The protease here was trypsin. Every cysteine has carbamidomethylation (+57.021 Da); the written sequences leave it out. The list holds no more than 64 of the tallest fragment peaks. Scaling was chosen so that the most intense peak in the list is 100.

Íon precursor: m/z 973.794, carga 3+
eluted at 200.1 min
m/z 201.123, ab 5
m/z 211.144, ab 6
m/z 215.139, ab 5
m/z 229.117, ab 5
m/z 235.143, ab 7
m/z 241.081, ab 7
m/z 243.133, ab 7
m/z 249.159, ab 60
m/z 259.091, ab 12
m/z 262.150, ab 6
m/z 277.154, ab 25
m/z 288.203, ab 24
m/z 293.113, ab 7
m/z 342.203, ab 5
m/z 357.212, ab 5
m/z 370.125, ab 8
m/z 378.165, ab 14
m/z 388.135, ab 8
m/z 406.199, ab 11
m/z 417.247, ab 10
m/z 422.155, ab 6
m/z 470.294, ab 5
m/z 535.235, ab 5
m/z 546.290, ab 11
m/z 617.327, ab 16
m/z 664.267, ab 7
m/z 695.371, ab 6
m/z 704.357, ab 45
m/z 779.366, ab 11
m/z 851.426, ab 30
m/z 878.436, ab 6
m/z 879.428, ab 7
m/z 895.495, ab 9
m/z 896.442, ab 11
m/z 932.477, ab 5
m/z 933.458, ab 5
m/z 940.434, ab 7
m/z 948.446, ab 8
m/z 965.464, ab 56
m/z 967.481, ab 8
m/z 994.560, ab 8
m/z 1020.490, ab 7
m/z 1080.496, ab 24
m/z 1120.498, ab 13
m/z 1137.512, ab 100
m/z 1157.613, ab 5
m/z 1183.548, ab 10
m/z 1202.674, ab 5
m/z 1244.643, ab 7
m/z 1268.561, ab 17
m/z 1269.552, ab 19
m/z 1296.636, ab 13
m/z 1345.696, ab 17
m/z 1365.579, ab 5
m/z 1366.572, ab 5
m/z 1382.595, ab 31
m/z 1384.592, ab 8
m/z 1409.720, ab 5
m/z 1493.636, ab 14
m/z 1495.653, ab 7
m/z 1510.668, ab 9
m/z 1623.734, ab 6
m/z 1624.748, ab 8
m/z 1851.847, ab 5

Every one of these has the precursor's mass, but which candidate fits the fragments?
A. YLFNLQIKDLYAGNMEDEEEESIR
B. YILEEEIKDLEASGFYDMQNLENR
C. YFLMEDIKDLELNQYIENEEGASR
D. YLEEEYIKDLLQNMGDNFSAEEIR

Option D: YLEEEYIKDLLQNMGDNFSAEEIR. Matching b and y ions: 2 for A, 1 for B, 2 for C and 21 for D.

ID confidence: 99%
What each peak is: y2 at 288.203, y3 at 417.247, y4 at 546.290, y5 at 617.327, y6 at 704.357, y7 at 851.426, y8 at 965.464, y9 at 1080.496, y10 at 1137.512, y11 at 1268.561, y12 at 1382.595, y13 at 1510.668, y14 at 1623.734, y16 at 1851.847, b2 at 277.154, b3 at 406.199, b4 at 535.235, b7 at 940.434, b9 at 1183.548, b10 at 1296.636, b11 at 1409.720, y8-NH3 at 948.446, y10-NH3 at 1120.498, y12-NH3 at 1365.579, y13-NH3 at 1493.636, a2 at 249.159, int. DL-CO at 201.123, int. LE-CO at 215.139, int. DL at 229.117, int. EE-H2O at 241.081, int. LE at 243.133, int. EE at 259.091, int. EY at 293.113, int. DLL at 342.203, int. IKD at 357.212, int. EEE-H2O at 370.125, int. EEE at 388.135, int. EEY at 422.155, int. IKDL at 470.294, y12-NH3 13C at 1366.572, y14 13C at 1624.748